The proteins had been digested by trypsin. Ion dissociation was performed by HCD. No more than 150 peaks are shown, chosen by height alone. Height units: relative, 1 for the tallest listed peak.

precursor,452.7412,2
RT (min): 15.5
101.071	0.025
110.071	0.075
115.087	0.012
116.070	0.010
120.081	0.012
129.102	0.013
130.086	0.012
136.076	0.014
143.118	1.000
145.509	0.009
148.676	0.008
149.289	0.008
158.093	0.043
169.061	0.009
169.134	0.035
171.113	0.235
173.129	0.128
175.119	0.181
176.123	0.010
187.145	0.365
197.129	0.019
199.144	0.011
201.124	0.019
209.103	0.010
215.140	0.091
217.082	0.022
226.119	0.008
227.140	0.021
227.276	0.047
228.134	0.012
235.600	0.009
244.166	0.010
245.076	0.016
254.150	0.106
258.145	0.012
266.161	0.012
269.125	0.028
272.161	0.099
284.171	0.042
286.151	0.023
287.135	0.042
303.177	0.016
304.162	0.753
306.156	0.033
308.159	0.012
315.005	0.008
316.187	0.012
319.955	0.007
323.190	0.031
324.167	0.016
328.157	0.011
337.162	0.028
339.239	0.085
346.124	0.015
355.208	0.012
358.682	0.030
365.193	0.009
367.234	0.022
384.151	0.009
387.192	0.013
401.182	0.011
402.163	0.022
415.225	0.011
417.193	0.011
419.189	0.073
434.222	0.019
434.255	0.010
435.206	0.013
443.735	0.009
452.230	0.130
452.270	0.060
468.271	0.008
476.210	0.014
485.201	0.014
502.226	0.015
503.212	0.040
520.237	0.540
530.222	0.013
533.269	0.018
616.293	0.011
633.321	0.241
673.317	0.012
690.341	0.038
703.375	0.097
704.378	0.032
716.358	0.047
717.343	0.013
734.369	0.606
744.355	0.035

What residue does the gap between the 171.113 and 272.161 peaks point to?
The interval measures 101.048 and matches threonine (T), residue mass 101.048.

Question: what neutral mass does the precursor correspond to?
Mass (neutral) 903.468 Da, computed as (m/z − 1.00728) × 2.

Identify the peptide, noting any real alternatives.
  GITITDER: secure

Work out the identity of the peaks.
143.118 is a2+; 158.093 is y1-NH3+; 171.113 is b2+; 175.119 is y1+; 176.123 is y1+ 13C; 187.145 is internal IT-CO; 197.129 is internal IT-H2O; 215.140 is internal IT; 217.082 is internal TD; 244.166 is a3+; 245.076 is internal DE; 254.150 is b3-H2O+; 272.161 is b3+; 286.151 is y2-H2O+; 287.135 is y2-NH3+; 304.162 is y2+; 308.159 is y5-H2O++; 316.187 is internal TIT; 346.124 is internal TDE; 358.682 is y6-H2O++; 367.234 is b4-H2O+; 401.182 is y3-H2O+; 402.163 is y3-NH3+; 415.225 is y7-H2O++; 419.189 is y3+; 443.735 is prec-H2O++; 502.226 is y4-H2O+; 503.212 is y4-NH3+; 520.237 is y4+; 616.293 is y5-NH3+; 633.321 is y5+; 716.358 is y6-H2O+; 717.343 is y6-NH3+; 734.369 is y6+

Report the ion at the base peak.
Assignment for m/z 143.118: a2+, i.e. the first 2 residues (GI), charge 1+, minus CO.